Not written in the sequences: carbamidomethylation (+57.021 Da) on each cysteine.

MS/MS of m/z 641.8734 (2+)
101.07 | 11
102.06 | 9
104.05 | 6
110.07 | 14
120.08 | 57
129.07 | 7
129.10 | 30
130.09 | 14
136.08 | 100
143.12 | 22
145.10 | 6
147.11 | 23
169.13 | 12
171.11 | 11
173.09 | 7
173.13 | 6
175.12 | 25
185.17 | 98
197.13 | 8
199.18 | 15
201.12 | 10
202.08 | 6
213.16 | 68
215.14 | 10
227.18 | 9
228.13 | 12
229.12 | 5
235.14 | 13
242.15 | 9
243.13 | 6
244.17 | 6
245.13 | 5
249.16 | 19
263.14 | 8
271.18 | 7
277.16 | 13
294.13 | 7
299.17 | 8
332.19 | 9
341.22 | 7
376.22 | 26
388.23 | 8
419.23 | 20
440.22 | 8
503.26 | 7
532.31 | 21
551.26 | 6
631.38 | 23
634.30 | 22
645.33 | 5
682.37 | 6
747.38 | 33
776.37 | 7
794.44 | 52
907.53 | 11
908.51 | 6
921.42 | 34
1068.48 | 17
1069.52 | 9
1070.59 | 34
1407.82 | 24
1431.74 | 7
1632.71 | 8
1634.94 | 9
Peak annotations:
147.11  y1
332.19  y3
419.23  y4
532.31  y5
631.38  y6
794.44  y7
907.53  y8
1070.59  y9
213.16  b2
376.22  b3
129.10  y1-H2O
130.09  y1-NH3
201.12  y2-NH3
185.17  a2
202.08  int(SN)
235.14  int(VY-CO)
249.16  int(YL-CO)
263.14  int(VY)
277.16  int(YL)
440.22  int(YLY)
136.08  imm(Y)
Possible sequences:
  LVYLYVLSNAK - 99%
Molecular formula: C62H99N13O16; Calculated monoisotopic mass: 1281.7333 Da; Precursor error: -0.8 ppm; Explained intensity: 54%; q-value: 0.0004; Protein: AP complex subunit beta (Tb10.6k15.2500, Q38AG0); Organism: Trypanosoma brucei; Residues the ladder does not order: L1-V2, N9-A10

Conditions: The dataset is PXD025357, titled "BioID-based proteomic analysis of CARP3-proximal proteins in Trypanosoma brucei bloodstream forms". Organism of origin: Trypanosoma brucei. Experimental condition: material: cells; time: bloodstream form. Cleavage enzyme: trypsin. Mass spectrometer used: Q Exactive. Fragments with a clear isotope pattern were recalculated as singly charged ions.